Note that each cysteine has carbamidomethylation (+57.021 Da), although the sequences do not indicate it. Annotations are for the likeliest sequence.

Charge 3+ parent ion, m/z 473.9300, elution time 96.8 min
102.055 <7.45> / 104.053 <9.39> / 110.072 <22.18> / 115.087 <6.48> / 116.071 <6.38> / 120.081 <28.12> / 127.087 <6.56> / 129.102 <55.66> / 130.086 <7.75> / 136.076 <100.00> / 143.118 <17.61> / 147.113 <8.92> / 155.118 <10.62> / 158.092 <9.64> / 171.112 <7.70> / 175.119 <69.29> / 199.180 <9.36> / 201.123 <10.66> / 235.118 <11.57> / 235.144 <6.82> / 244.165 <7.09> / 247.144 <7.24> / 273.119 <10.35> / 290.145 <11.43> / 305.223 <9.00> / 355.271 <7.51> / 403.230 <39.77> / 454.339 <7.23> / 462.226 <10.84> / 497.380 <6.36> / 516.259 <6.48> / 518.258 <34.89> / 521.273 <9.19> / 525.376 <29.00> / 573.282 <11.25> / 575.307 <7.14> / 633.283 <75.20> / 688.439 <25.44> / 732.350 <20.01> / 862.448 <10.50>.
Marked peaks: [(175.119, "y1 +R"), (290.145, "y2 +D"), (403.230, "y3 +L"), (518.258, "y4 +D"), (633.283, "y5 +D"), (732.350, "y6 +V"), (355.271, "b3 +KLI"), (454.339, "b4 +V"), (525.376, "b5 +A"), (688.439, "b6 +Y"), (158.092, "y1-NH3"), (273.119, "y2-NH3"), (497.380, "a5"), (143.118, "int VA-CO"), (171.112, "int VA"), (136.076, "imm Y")]
Likeliest peptide: KLIVAYVDDLDR
Confidence in the match: 0.90
PTMs: none
Precursor mass error: -6.2 ppm
Matched intensity: 62%
Backbone bonds with an ion: 9 of 11
Protein: Transcription elongation regulator 1 (TCERG1, O14776)
Taxon: Homo sapiens

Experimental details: Taxonomy: Homo sapiens. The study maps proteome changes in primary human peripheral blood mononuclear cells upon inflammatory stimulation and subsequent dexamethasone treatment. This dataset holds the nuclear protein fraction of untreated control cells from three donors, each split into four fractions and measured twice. Conditions of this sample: material: peripheral blood mononuclear cells; treatment: untreated control; extract: nuclear proteins; method: Q Exactive LC-MS/MS. The enzyme used for digestion was trypsin. MS/MS fragmentation: HCD.